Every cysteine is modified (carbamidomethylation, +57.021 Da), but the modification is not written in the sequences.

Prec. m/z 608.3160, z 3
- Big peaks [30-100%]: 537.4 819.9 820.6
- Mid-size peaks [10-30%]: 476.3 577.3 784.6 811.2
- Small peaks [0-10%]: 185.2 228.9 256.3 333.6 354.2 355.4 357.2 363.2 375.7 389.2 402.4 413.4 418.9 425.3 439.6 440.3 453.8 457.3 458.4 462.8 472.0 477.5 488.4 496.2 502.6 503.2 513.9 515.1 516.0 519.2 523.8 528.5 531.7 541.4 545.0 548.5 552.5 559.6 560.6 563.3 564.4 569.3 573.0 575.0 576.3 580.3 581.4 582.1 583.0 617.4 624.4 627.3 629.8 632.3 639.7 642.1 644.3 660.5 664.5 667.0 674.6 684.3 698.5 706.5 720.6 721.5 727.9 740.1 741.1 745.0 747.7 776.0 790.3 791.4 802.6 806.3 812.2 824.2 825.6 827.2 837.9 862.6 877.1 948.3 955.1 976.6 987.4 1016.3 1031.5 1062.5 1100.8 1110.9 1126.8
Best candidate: AIANSLKSW[+31.9898]NETLSTR
ID confidence: 90%
Runners-up: none
Calculated mass: 1821.9221 Da
Precursor error: +2.2 ppm
Bond coverage: 8 of 15
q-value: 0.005
Measured neutral mass: 1821.926 Da
Order not shown by the fragments: A1-I2, N4-S5, L6-K7, S8-N10, S14-R16
Peaks accounted for:
  185.2 b2
  256.3 b3
  363.2 y3
  440.3 b5-NH3
  457.3 b5
  476.3 y4
  477.5 y4 iso1
  563.3 y9^2+
  577.3 y5
  698.5 b7
  706.5 y6
  784.6 y13^2+
  811.2 y14-H2O^2+
  819.9 y14^2+

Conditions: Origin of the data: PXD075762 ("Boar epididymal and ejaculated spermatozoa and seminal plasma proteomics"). Species sampled: Sus scrofa domesticus. Sample conditions: strain: Pietrain; material: epididymal spermatozoa; health: mature fertile; fraction: gel band 17; extract: SDS extraction, SDS-PAGE in-gel tryptic digest. Protease for the digest: trypsin. Fragment spectra were generated by CID and measured on LTQ Orbitrap Velos. Fragment tolerance: 0.5 m/z.